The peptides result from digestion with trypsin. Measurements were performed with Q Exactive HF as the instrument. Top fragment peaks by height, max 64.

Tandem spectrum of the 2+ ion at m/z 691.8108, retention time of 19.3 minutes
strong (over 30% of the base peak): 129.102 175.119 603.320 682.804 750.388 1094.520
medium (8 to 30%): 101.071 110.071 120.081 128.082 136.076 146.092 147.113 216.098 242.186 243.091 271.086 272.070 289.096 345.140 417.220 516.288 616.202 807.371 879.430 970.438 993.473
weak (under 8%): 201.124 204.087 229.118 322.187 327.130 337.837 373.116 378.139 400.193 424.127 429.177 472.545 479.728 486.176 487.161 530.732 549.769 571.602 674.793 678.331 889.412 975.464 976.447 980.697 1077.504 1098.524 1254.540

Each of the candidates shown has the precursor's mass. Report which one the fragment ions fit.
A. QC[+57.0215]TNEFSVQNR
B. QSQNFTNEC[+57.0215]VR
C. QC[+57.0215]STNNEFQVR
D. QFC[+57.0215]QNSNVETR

Best fit: A

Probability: 0.99
Fragment assignments:
101.071  a1
120.081  imm(F)
175.119  y1
216.098  int(TN)
271.086  b2-H2O
272.070  b2-NH3
289.096  b2
327.130  int(TNE-H2O)
345.140  int(TNE)
373.116  b3-NH3
400.193  y3-NH3
417.220  y3
486.176  b4-H2O
487.161  b4-NH3
516.288  y4
603.320  y5
616.202  b5-NH3
682.804  prec-H2O^2
750.388  y6
879.430  y7
975.464  y8-H2O
976.447  y8-NH3
993.473  y8
1077.504  y9-NH3
1094.520  y9
1254.540  y10